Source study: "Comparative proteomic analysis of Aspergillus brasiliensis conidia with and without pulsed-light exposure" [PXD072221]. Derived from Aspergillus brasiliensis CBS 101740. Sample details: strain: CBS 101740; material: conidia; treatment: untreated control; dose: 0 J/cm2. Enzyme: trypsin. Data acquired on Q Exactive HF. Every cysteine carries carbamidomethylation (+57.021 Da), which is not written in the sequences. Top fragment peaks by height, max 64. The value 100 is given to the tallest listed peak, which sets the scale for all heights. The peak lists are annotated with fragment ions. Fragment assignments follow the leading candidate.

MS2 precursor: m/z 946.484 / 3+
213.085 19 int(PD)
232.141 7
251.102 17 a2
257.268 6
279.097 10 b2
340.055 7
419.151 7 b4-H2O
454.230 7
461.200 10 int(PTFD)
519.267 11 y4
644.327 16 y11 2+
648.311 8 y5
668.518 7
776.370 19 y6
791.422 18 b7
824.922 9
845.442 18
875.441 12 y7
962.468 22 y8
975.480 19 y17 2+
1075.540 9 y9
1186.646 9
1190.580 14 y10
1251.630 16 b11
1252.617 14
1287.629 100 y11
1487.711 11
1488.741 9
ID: DYGTIKLPTFDVSLPDISVQEGWTR (confidence 99%)
Mods: none
Molecular formula: C129H197N31O41
Share of listed intensity explained: 76%
Backbone bonds with an ion: 12 of 24
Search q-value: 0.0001
Protein's organism: Aspergillus brasiliensis
Measured neutral mass: 2836.430 Da
Stretches of unproven order: D1-Y2, G3-L7, T9-D11, V12-L14, G22-R25